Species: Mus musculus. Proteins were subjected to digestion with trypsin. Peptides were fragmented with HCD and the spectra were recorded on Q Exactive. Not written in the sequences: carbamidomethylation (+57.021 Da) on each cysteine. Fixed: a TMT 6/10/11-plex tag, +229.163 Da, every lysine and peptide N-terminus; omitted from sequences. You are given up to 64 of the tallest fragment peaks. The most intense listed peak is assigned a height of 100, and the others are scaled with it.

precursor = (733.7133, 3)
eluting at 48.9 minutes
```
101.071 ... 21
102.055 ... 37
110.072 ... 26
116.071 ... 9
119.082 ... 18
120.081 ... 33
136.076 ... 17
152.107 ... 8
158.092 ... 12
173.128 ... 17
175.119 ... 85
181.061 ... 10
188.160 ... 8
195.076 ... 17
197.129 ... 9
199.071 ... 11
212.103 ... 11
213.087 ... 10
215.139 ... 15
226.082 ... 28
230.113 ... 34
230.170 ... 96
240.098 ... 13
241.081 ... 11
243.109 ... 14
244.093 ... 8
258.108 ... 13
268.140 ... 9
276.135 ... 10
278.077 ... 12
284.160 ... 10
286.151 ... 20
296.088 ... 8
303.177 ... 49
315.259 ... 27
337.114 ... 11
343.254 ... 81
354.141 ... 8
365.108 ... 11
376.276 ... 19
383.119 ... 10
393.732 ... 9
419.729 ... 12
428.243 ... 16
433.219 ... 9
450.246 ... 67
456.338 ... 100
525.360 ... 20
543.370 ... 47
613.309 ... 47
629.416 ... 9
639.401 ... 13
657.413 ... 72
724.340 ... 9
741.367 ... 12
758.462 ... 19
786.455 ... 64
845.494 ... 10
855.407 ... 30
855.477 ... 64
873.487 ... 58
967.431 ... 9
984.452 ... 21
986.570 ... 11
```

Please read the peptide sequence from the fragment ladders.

The precursor at m/z 733.7133, charge 3+, has a neutral mass of 2198.118 Da.

y series, C-terminal end first, starting from the mass of water plus a proton (19.018):
y1 175.119: +156.101 = R
y2 303.177: +128.058 = Q
y3 450.246: +147.069 = F
y4 613.309: +163.063 = Y
y5 741.367: +128.058 = Q
y6 855.407: +114.040 = N
y7 984.452: +129.045 = E
Going from the last y ion to the whole peptide (MH+): 1214.67 = a gap that this step does not resolve

b-ion ladder, read starting at the N-terminus, from a single proton (1.007):
b1 343.254: +342.247 = L/I with the terminal +229.16
b2 456.338: +113.084 = L/I
b3 543.370: +87.032 = S
b4 657.413: +114.043 = N
b5 786.455: +129.042 = E
b6 873.487: +87.032 = S
b7 986.570: +113.083 = L/I

Between the cleavages of b 986.570 and y 984.452, by the precursor mass: 229.11 = a gap consistent with Q + T

Reading, N- to C-terminus: LLSNESL[229.11 Da]ENQYFQR (unresolved stretches are given as masses). Read L as L or I.

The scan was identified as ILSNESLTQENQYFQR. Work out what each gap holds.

- TQ: calculated 229.106, observed 229.11
The peptide's calculated mass is 2198.117 Da.

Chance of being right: 99%
Matched peaks: immonium Q (101.071); immonium E (102.055); immonium F (120.081); immonium Y (136.076); y1-NH3 (158.092); y1 (175.119); int LT-H2O (197.129); int TQ-H2O (212.103); int LT (215.139); int NE-H2O (226.082); int TQ (230.113); tag ion (230.170); int QE-H2O (240.098); int NQ (243.109); int NE (244.093); int QE (258.108); int FQ (276.135); y2-NH3 (286.151); y2 (303.177); a1 (315.259); b1 (343.254); y3-NH3 (433.219); y3 (450.246); b2 (456.338); b3-H2O (525.360); b3 (543.370); y4 (613.309); a4 (629.416); b4-H2O (639.401); b4 (657.413); y5-NH3 (724.340); y5 (741.367); a5 (758.462); b5 (786.455); a6 (845.494); y6 (855.407); b6-H2O (855.477); b6 (873.487); y7-NH3 (967.431); y7 (984.452); b7 (986.570)